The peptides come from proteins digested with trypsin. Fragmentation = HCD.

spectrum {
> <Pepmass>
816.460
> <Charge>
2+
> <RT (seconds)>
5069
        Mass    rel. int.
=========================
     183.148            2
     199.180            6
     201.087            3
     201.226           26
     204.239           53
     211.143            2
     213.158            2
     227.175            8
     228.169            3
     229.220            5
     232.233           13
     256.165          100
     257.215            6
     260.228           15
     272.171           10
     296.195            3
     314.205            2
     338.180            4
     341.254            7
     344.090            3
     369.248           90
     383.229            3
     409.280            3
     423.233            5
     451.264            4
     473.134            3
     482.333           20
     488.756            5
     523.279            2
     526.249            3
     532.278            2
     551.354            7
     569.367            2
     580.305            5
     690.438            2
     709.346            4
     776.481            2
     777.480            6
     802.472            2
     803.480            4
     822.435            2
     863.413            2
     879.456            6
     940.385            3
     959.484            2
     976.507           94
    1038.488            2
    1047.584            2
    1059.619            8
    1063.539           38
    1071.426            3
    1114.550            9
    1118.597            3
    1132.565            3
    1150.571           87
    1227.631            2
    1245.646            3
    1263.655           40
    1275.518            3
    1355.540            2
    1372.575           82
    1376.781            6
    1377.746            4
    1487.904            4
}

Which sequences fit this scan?
[Carbamyl]-VLLLSSPGLEELYR - 90%

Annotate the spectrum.
  256.165 b2
  976.507 y8
  369.248 b3
  1150.571 y10
  1263.655 y11
  1063.539 y9
  482.333 b4
  227.175 internal-LL
  341.254 a3
  551.354 b5-H2O
  879.456 y7
  199.180 internal-LL-CO
  580.305 y4
  488.756 y8^2
  709.346 y5
  451.264 y3
  338.180 y2
  228.169 a2
  1132.565 y10-H2O
  1245.646 y11-H2O
  526.249 internal-PGLEE
  296.195 internal-LLS-H2O
  532.278 y9^2
  569.367 b5
  822.435 y6
  959.484 y8-NH3
  314.205 internal-LLS